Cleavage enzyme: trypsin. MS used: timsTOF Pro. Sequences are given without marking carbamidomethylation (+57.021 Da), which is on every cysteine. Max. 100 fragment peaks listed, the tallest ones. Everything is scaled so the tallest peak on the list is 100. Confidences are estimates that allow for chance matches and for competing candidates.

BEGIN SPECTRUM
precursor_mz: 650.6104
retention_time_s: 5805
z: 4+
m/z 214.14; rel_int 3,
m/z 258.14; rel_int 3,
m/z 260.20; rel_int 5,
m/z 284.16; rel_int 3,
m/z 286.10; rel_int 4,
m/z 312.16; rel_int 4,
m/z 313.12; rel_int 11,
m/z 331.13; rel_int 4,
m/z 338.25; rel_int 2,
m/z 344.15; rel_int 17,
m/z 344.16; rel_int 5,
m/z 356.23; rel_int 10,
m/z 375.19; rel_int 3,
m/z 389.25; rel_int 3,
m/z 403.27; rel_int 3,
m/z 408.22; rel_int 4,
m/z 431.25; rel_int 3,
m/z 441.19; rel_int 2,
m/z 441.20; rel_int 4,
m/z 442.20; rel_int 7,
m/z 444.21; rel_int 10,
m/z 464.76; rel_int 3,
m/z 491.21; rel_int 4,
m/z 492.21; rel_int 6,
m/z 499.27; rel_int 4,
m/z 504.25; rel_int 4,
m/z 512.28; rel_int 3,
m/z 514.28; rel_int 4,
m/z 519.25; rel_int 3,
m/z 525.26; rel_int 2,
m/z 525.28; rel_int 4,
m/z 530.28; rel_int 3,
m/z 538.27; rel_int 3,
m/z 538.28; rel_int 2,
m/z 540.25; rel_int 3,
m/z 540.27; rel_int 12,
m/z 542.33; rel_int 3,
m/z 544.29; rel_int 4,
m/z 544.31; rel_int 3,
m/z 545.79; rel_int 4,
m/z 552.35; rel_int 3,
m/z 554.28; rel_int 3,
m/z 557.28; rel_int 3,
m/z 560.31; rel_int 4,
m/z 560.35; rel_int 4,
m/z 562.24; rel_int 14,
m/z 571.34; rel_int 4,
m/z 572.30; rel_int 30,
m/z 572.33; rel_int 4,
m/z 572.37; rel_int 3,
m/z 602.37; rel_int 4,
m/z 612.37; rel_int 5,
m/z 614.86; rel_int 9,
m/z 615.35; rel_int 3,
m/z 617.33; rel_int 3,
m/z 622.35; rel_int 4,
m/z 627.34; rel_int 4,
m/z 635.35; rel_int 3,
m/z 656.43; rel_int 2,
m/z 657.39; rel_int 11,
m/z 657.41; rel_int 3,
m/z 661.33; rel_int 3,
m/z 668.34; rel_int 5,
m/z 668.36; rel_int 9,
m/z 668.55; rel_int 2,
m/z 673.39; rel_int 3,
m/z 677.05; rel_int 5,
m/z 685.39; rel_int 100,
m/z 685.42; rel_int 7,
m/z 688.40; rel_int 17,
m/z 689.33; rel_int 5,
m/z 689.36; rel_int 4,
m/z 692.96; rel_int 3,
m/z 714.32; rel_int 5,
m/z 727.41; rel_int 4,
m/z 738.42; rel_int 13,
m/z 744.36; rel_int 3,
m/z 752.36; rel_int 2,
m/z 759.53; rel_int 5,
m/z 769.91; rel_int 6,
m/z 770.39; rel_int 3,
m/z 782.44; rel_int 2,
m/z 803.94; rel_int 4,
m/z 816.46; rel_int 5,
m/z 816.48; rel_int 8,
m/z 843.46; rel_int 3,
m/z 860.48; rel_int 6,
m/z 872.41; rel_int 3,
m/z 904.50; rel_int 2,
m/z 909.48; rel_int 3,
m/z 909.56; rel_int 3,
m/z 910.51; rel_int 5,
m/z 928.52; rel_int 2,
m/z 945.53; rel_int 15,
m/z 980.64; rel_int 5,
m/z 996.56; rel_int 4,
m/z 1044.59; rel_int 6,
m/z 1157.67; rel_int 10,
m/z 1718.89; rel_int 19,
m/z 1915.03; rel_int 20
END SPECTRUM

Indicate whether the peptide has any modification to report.
Modifications to report: none.

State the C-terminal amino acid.
Lysine, i.e. K.

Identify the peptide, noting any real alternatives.
KINSELPVDEVFAIVEKAIDELK (0.99)

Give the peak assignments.
| m/z | ion |
|---|---|
| 258.14 | internal-EK |
| 331.13 | internal-NSE |
| 344.15 | internal-VDE |
| 356.23 | b3 |
| 444.21 | internal-INSE |
| 544.31 | a5 |
| 554.28 | b10-H2O++ |
| 572.30 | b5 |
| 614.86 | y11++ |
| 657.39 | a6 |
| 668.36 | b6-NH3 |
| 685.39 | b6 |
| 769.91 | b14-NH3++ |
| 782.44 | b7 |
| 816.48 | y7 |
| 945.53 | y8 |
| 1044.59 | y9 |
| 1157.67 | y10 |
| 1915.03 | y17 |

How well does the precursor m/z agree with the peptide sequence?
The expected m/z is 650.6112, making the error -1.2 ppm.

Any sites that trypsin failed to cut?
No cut occurred after K1 and K17, so the count is 2.

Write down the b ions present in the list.
b3, b5, b6 and b7.